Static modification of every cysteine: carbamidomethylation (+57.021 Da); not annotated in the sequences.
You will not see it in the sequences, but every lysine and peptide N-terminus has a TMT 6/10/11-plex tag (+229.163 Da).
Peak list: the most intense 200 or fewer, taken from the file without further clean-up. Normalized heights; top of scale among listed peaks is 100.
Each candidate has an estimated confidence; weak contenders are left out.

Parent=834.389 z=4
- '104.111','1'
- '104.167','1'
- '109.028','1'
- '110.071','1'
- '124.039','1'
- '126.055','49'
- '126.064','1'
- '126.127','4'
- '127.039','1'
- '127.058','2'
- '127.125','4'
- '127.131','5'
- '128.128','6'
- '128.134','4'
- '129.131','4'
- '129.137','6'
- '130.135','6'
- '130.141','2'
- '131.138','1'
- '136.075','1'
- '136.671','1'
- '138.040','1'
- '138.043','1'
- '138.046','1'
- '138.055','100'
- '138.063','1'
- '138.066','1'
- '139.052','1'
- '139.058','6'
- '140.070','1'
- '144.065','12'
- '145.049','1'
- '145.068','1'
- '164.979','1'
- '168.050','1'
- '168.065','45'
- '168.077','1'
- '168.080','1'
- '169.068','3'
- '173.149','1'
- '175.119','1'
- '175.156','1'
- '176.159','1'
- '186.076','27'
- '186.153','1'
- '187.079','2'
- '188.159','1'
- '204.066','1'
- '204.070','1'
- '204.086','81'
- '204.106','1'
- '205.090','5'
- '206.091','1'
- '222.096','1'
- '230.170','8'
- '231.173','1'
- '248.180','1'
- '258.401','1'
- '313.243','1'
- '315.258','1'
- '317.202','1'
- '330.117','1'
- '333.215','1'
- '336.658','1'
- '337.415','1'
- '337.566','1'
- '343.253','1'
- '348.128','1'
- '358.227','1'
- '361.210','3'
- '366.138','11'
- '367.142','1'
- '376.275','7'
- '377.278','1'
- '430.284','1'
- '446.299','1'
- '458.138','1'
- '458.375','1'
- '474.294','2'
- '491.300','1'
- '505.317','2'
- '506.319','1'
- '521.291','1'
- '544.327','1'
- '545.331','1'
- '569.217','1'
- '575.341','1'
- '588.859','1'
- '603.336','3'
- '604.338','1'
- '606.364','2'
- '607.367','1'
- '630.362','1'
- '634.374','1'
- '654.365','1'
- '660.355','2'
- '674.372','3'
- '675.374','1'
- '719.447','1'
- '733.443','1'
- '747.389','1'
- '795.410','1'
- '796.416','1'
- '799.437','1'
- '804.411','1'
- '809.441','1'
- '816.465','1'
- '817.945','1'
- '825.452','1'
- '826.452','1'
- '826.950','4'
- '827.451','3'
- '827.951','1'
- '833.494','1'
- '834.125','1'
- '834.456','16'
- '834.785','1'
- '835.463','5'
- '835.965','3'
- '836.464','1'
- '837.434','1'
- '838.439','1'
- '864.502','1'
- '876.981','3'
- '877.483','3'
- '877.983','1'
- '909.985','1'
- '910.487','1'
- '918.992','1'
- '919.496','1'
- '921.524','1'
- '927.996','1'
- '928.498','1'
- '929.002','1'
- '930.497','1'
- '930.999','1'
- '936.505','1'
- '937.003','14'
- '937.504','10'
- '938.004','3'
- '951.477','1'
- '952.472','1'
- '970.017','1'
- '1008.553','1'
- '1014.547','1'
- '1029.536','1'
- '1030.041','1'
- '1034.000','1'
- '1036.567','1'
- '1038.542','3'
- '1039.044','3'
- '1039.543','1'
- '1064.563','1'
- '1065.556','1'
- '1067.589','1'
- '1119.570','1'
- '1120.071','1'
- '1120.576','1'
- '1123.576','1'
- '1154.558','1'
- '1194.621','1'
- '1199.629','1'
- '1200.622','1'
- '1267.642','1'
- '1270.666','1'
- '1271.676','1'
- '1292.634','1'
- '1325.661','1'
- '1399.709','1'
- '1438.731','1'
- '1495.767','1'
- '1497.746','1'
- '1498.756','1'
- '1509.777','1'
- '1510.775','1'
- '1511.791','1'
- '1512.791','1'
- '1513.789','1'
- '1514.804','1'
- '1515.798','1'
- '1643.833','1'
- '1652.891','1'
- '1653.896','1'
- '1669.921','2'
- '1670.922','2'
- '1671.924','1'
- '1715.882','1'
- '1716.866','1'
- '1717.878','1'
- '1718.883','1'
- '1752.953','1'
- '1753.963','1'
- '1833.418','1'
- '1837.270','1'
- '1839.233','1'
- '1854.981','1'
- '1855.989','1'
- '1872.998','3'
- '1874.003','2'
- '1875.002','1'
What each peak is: 376.28 y1 +K; 505.32 y2 +E; 606.36 y3 +T; 719.45 y4 +L; 361.21 b1 +M; 474.29 b2 +L; 603.34 b3 +E; 674.37 b4 +A; 837.43 b5 +Y; 809.44 a5; 138.06 HexNAc fragment oxonium; 144.07 HexNAc fragment oxonium; 168.07 HexNAc-2H2O oxonium; 186.08 HexNAc-H2O oxonium; 204.09 HexNAc oxonium; 366.14 HexHexNAc oxonium; 937.00 Y1²⁺; 1038.54 Y2²⁺; 1669.92 Y0; 1873.00 Y1; 230.17 cleaved tag; 126.13 tag reporter; 127.13 tag reporter; 127.13 tag reporter; 128.13 tag reporter; 128.13 tag reporter; 129.13 tag reporter; 129.14 tag reporter; 130.14 tag reporter; 130.14 tag reporter; 131.14 tag reporter; 145.07 HexNAc fragment oxonium M+1; 169.07 HexNAc-2H2O oxonium M+1; 187.08 HexNAc-H2O oxonium M+1; 205.09 HexNAc oxonium M+1; 206.09 HexNAc oxonium M+2; 231.17 cleaved tag M+1; 367.14 HexHexNAc oxonium M+1; 377.28 y1 M+1; 506.32 y2 M+1; 604.34 b3 M+1; 607.37 y3 M+1; 675.37 b4 M+1; 838.44 b5 M+1; 937.50 Y1²⁺ M+1; 938.00 Y1²⁺ M+2; 1039.04 Y2²⁺ M+1; 1039.54 Y2²⁺ M+2; 1670.92 Y0 M+1; 1671.92 Y0 M+2; 1874.00 Y1 M+1; 1875.00 Y1 M+2
First choice: MLEAYN(HexNAc5Hex4)LTEK isolated at M+1
Estimated confidence: fairly high, 90%
PTMs: an N-glycan of composition HexNAc5Hex4 on N6
Protein match: Collagen alpha-1(XII) chain (Col12a1, Q60847)
Residues: 2525-2534
Neutral mass: 3333.527 Da (M+1 peak)

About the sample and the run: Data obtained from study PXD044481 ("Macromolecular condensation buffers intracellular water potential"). The sample is from Mus musculus. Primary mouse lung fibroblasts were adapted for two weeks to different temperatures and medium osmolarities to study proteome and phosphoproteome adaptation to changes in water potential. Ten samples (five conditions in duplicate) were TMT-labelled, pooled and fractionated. The sample: material: primary lung fibroblasts; tmt channels: control, hypoosmotic, hyperosmotic, low temperature, high temperature (duplicates) mixed in one run. Enzyme: trypsin. Instrument used: Q Exactive. Fragmentation used: HCD.